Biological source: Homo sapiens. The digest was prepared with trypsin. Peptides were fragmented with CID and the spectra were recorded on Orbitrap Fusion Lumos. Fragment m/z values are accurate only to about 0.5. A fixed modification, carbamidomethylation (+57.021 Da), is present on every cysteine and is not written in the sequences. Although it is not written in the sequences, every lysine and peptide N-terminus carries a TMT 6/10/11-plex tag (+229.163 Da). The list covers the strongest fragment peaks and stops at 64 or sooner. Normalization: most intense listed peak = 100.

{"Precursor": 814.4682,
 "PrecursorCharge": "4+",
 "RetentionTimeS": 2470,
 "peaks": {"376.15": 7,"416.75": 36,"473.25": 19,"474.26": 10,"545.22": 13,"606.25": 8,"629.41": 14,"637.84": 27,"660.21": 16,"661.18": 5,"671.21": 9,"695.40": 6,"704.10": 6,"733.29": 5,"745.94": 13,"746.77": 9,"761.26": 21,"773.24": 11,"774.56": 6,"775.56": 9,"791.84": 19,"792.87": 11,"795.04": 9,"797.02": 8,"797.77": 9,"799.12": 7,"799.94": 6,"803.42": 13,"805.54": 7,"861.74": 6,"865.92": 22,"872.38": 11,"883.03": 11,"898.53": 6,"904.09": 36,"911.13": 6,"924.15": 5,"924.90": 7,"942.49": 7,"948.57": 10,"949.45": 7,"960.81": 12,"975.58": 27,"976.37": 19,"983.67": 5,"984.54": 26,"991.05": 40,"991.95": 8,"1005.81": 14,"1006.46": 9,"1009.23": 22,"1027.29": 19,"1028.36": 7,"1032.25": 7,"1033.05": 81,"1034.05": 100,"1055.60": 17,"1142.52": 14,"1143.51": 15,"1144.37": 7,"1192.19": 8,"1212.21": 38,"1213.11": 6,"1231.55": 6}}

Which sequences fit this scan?
VTDDLVCLVYKTDQAQDVKK
Confidence: 99%

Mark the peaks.
376.15	y1
416.75	y3²⁺
745.94	y9²⁺
1006.46	y11²⁺
671.21	y11³⁺
1192.19	y14²⁺
904.09	y17³⁺
545.22	b3
660.21	b4
773.24	b5
872.38	b6
883.03	b11²⁺
991.05	b13²⁺
1212.21	b17²⁺
960.81	b19³⁺
661.18	b4+i

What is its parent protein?
Signal recognition particle 9 kDa protein (SRP9, P49458), residues 42 to 61.